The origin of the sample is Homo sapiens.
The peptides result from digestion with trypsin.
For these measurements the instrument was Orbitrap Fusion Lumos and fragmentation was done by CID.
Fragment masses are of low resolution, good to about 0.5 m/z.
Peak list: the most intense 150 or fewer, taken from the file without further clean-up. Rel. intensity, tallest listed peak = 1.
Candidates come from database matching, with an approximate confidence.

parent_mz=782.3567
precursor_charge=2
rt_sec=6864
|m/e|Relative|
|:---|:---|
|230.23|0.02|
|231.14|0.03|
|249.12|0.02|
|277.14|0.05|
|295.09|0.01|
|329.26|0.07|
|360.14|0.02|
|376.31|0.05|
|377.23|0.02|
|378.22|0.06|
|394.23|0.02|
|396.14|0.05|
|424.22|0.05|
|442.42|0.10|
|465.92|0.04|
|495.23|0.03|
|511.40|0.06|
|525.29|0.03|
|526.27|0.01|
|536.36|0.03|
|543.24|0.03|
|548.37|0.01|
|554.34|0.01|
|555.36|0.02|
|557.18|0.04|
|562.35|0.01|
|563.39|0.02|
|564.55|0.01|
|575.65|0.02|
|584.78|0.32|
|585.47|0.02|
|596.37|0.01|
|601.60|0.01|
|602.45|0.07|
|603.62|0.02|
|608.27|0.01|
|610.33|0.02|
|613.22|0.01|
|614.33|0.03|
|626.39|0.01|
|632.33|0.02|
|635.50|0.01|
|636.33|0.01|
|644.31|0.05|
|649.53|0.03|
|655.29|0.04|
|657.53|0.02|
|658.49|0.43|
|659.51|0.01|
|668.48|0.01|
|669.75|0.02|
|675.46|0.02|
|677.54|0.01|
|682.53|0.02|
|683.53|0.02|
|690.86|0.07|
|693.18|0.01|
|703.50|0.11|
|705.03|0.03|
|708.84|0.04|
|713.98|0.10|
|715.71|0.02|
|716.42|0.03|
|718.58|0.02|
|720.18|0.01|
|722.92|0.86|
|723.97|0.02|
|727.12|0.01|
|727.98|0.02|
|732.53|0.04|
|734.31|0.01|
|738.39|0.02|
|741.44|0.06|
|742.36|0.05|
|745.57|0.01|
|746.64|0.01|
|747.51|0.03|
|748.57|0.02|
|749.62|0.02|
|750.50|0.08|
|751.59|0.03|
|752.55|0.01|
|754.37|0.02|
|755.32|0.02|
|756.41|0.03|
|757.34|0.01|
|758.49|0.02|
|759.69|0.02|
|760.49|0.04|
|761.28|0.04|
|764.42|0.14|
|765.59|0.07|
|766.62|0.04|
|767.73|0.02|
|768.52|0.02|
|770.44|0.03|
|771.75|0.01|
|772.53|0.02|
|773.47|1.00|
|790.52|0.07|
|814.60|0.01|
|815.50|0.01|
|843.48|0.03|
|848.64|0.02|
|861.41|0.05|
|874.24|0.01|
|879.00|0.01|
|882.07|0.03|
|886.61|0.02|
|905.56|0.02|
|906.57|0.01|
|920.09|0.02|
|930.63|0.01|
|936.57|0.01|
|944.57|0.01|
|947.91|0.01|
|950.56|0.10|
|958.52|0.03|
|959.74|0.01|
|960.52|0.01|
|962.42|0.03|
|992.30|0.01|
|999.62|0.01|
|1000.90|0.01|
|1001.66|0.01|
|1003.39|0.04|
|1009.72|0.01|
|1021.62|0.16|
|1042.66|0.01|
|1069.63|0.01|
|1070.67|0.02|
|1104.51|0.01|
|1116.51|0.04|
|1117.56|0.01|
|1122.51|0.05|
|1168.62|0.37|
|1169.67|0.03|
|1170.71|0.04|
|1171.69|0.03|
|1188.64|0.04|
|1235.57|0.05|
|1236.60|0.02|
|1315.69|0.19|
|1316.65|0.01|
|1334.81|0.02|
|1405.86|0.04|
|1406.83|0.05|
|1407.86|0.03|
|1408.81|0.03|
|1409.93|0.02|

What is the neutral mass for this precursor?
By the relation M = (m/z − 1.00728) × 2, M is 1562.699 Da.

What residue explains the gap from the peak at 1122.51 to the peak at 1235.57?
A residue mass of 113.08, that of leucine or isoleucine (L/I), matches the observed gap of 113.06.

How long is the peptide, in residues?
11 residues long.

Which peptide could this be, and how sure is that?
[TMT6plex]-VLC[Carbamidomethyl]TSC[Carbamidomethyl]AM[Oxidation]FET
Certainty: very strong, 99%
Also possible: -

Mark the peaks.
- y2-H2O, 231.14
- b1, 329.26
- y3-H2O, 378.22
- b2, 442.42
- y4-H2O, 525.29
- y4-H2O M+1, 526.27
- y4, 543.24
- b3, 602.45
- b3 M+1, 603.62
- y5, 614.33
- b4, 703.50
- y6-H2O, 756.41
- y6-H2O M+1, 757.34
- p-H2O++, 773.47
- b5, 790.52
- y7-H2O, 843.48
- y7, 861.41
- b6, 950.56
- y8, 962.42
- b7, 1021.62
- y9, 1122.51
- b8, 1168.62
- b8 M+1, 1169.67
- y10, 1235.57
- y10 M+1, 1236.60
- b9, 1315.69
- b9 M+1, 1316.65

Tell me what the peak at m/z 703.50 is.
Assignment for m/z 703.50: b4, i.e. the first 4 residues (VLCT), charge 1+.

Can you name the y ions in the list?
y4, y5, y7, y8, y9 and y10.

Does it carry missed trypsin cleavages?
No.

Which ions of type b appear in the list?
b1, b2, b3, b4, b5, b6, b7, b8 and b9.